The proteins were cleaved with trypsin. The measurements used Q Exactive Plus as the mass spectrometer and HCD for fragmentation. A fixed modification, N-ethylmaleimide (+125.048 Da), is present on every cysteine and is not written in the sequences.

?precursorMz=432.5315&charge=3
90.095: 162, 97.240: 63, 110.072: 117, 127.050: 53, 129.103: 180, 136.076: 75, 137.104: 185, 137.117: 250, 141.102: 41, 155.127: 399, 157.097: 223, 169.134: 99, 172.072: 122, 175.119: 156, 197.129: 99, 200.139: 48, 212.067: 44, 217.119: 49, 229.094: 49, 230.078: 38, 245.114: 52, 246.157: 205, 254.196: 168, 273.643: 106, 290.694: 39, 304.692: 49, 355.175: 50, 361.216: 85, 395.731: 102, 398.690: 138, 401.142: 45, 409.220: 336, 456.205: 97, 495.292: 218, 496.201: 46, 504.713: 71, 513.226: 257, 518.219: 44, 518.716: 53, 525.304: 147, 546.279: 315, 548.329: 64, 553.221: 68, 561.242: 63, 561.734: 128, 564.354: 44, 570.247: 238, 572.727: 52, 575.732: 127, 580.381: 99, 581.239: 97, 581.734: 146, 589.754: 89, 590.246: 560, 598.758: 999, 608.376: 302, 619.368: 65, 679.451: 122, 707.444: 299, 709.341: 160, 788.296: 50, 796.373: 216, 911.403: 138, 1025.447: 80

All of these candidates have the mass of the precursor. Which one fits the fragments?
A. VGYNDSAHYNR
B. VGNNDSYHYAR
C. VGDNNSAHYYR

Candidate B. The b and y ions that match come to 5 for A, 17 for B and 9 for C.

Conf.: 0.99
Annotated peaks: {"Imm-H": 110.072, "a2": 129.103, "Imm-Y": 136.076, "b2": 157.097, "internal-GN": 172.072, "y1": 175.119, "internal-NN": 229.094, "internal-ND": 230.078, "y2": 246.157, "y4++": 273.643, "y5++": 355.175, "y6++": 398.690, "internal-GNND": 401.142, "y3": 409.220, "y7++": 456.205, "y8-NH3++": 504.713, "y8++": 513.226, "y4": 546.279, "b10++": 561.242, "y9-NH3++": 561.734, "y9++": 570.247, "y10-H2O++": 589.754, "y10-NH3++": 590.246, "y10++": 598.758, "y5": 709.341, "y6": 796.373, "y7": 911.403, "y8": 1025.447}